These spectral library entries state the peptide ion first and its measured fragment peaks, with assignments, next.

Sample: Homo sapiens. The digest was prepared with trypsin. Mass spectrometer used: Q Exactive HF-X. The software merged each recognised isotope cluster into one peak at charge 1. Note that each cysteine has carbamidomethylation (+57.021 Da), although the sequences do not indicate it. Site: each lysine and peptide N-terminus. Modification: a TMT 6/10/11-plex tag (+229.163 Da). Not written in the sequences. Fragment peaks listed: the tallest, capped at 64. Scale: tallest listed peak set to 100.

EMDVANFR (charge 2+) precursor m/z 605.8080
102.06=12% [Imm-E] 110.07=63% 112.09=10% [Imm-R-NH3] 115.09=5% 116.07=5% 120.08=40% [Imm-F]
136.08=9% 141.10=5% 158.09=15% [y1-NH3] 159.09=7% 169.10=7% 173.15=7%
175.12=49% [y1] 176.16=5% 186.15=6% 187.14=17% 188.16=7% 190.10=5%
214.28=5% 215.14=4% 230.17=100% [tag ion] 234.12=5% 248.18=5% 284.16=14%
305.16=9% [y2-NH3] 310.12=7% 322.19=7% [y2] 329.19=5% 331.22=8% [a1] 359.21=12% [b1]
367.23=16% 375.20=8% 376.28=32% 390.20=12% 419.21=6% [y3-NH3] 438.27=10%
440.28=6% 440.78=20% 447.31=18% 471.22=27% 490.26=5% [b2] 503.29=8%
506.32=6% 518.35=20% 539.32=8% 567.31=21% 631.44=8% 632.33=34%
666.38=7% 670.39=5% 704.35=20% [b4] 724.46=5% 769.39=22% 775.39=14% [b5]
827.41=7% 852.41=9% [y7] 881.56=34% 889.43=10% [b6] 923.43=5% 942.44=50%
1052.49=17% 1055.49=29% 1161.63=8% 1228.73=8%
Estimated confidence: 0.98